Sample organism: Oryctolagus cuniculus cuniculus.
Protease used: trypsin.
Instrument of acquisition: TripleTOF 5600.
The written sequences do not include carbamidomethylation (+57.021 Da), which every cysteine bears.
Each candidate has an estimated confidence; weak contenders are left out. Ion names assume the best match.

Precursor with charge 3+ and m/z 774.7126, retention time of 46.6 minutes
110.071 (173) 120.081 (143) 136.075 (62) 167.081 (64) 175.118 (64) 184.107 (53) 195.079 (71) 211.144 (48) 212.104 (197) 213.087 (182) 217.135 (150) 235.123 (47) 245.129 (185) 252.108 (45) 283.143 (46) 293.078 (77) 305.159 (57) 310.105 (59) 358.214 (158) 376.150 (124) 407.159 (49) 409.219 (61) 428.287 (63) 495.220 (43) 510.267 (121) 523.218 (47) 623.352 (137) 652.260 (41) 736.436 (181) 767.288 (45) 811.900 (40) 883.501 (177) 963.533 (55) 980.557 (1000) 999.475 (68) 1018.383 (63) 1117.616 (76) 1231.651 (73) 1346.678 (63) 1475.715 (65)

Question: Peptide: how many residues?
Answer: Number of residues: 19.

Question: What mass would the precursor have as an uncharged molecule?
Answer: The value is 2321.116 Da, the product of (m/z − 1.00728) and 3.

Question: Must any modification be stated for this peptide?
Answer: No, nothing to report.

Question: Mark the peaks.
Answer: 980.56 (y8) | 212.10 (internal-PN) | 245.13 (internal-PF) | 213.09 (internal-PD) | 736.44 (y6) | 883.50 (y7) | 110.07 (imm. H) | 358.21 (internal-PFL) | 217.14 (internal-PF-CO) | 120.08 (imm. F) | 623.35 (y5) | 376.15 (internal-PDY) | 510.27 (y4) | 1117.62 (y9) | 1231.65 (y10) | 999.48 (y16++) | 1475.72 (y12) | 175.12 (y1) | 1346.68 (y11) | 136.08 (imm. Y) | 409.22 (y3) | 305.16 (y2-NH3) | 963.53 (y8-NH3) | 184.11 (internal-PN-CO) | 211.14 (b2) | 523.22 (internal-PDYF) | 767.29 (internal-PDYFED) | 252.11 (internal-NH) | 652.26 (internal-PDYFE) | 811.90 (y13++)

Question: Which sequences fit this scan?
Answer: IPNPDYFEDNHPFLLTSFR
Match probability: 0.99

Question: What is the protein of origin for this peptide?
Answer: Calmegin (CLGN, G1SRB3), residues 424 to 442.

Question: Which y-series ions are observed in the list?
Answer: y1, y3, y4, y5, y6, y7, y8, y9, y10, y11, y12, y13 and y16.

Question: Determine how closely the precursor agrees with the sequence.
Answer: Computed m/z 774.7112, giving +1.8 ppm error.